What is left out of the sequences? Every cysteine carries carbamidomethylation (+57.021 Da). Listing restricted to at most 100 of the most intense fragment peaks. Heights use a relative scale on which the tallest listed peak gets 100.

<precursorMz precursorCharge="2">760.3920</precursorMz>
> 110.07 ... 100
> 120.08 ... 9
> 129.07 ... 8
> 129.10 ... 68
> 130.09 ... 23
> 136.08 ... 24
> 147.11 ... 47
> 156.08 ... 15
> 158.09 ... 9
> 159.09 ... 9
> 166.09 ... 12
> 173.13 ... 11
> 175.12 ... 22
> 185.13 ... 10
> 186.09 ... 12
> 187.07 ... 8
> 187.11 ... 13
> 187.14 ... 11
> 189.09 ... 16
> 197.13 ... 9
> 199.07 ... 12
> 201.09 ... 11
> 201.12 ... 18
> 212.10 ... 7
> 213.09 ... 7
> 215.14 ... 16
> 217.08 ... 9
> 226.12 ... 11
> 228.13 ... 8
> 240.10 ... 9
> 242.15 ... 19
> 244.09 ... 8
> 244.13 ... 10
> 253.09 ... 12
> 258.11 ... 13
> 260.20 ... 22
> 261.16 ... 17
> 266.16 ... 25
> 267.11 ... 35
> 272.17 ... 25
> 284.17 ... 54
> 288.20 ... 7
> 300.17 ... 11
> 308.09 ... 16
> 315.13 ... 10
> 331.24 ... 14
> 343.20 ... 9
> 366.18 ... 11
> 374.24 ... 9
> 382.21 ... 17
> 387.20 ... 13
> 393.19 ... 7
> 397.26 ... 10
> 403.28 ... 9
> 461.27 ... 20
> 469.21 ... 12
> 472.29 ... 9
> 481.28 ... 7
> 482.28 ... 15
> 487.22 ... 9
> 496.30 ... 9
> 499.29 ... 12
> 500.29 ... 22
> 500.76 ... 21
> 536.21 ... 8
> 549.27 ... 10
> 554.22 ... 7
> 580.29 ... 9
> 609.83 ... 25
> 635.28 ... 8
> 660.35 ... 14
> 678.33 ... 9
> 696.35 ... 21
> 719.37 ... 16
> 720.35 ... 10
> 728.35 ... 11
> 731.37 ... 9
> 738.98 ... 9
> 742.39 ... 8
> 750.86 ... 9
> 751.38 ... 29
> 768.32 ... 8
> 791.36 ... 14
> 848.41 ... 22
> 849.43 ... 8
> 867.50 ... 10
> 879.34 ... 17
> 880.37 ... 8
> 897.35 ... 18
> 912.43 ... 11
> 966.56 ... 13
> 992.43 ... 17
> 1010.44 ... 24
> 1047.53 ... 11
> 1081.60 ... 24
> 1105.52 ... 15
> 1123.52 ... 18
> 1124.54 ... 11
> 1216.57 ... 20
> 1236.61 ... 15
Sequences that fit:
#1 EATHDVDEILIHK, 0.99
Mods: none
Calculated monoisotopic mass: 1518.7678 Da
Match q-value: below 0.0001
Order not fixed by the main ion series: E1-A2
Ion assignments: 110.07 (immonium H); 129.10 (y1-H2O); 130.09 (y1-NH3); 147.11 (y1); 201.09 (b2); 266.16 (y2-H2O); 284.17 (y2); 397.26 (y3); 536.21 (b5-H2O); 554.22 (b5); 609.83 (y10++); 635.28 (b6-H2O); 660.35 (y11++); 678.33 (b12-H2O++); 751.38 (precursor-H2O++); 768.32 (b7); 867.50 (y7); 879.34 (b8-H2O); 897.35 (b8); 966.56 (y8); 992.43 (b9-H2O); 1010.44 (b9); 1081.60 (y9); 1105.52 (b10-H2O); 1123.52 (b10); 1236.61 (b11)

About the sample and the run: The sample under study is from Danio rerio. TCA precipitation, PreOmics iST tryptic digestion, C18 nanoLC (180 min gradient), Q Exactive Plus DDA top10 positive mode, label-free spectral counts. Sample conditions: material: whole brain homogenate. Digestion: trypsin.